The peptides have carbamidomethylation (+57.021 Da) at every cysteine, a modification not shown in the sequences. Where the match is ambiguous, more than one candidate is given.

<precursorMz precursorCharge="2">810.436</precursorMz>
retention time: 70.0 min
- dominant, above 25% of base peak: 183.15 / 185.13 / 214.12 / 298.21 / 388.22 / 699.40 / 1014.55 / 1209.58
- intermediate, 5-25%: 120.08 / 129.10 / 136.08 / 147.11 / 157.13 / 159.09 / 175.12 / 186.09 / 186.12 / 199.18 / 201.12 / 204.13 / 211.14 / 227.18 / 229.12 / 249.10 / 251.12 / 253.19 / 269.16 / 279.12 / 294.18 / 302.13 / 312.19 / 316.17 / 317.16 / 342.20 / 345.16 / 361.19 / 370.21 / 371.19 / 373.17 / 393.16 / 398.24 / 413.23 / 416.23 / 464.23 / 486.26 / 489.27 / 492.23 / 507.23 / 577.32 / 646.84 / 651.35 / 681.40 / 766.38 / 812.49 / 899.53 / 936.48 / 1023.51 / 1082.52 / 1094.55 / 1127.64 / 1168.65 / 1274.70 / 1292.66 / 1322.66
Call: ALILDASGLDAELYR 99%
Share of listed intensity explained: 24%
Protein: Myosin motor domain-containing protein (PSYICH_LOCUS1747, A0A9P0CIC5)
Peptide ends: one end was not made by the enzyme
Order taken from the database: A1-L2, G8-L9, A11-Y14
Explained peaks: 175.12 is y(1); 651.35 is y(5); 766.38 is y(6); 936.48 is y(8); 1023.51 is y(9); 1094.55 is y(10); 1209.58 is y(11); 1322.66 is y(12); 185.13 is b(2); 298.21 is b(3); 157.13 is a(2); 342.20 is internal ILD; 373.17 is internal SGLD; 136.08 is imm Y

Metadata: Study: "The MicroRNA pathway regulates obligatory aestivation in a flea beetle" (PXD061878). Taxonomy: Psylliodes chrysocephalus. Experimental condition: material: whole body, adult females (pool of 4). The proteins had been digested by trypsin. How were the spectra acquired? On Q Exactive, using HCD.